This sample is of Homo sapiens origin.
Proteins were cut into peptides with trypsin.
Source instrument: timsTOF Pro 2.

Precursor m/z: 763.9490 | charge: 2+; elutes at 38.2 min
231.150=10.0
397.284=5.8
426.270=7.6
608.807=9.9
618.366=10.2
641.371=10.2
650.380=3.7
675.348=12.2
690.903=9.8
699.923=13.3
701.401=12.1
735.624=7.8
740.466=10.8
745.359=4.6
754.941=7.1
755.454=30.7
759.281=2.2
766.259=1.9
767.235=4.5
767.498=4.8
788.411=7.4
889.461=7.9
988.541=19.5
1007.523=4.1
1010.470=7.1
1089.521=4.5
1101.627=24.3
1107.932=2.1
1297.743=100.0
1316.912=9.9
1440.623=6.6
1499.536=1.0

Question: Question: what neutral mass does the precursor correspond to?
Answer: By the relation M = (m/z − 1.00728) × 2, M is 1525.883 Da.

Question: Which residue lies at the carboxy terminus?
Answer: Arginine, symbol R.

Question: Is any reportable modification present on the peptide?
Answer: No reportable modification.

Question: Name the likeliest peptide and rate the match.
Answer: KTPVIVTLKENER
P(correct): 99%
Could also be: none close

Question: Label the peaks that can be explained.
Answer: y_11 at 1297.74 | y_9 at 1101.63 | y_8 at 988.54 | y_5 at 675.35 | y_12-H2O 2+ at 690.90 | y_7 at 889.46 | b_4 at 426.27 | y_6 at 788.41 | prec-H2O 2+ at 754.94

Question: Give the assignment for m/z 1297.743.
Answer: m/z 1297.743 is due to y_11, that is, the last 11 residues (PVIVTLKENER), charge 1+.

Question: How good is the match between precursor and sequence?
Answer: A theoretical m/z of 763.9487 puts the error at +0.4 ppm.

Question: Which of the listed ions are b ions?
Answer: b4.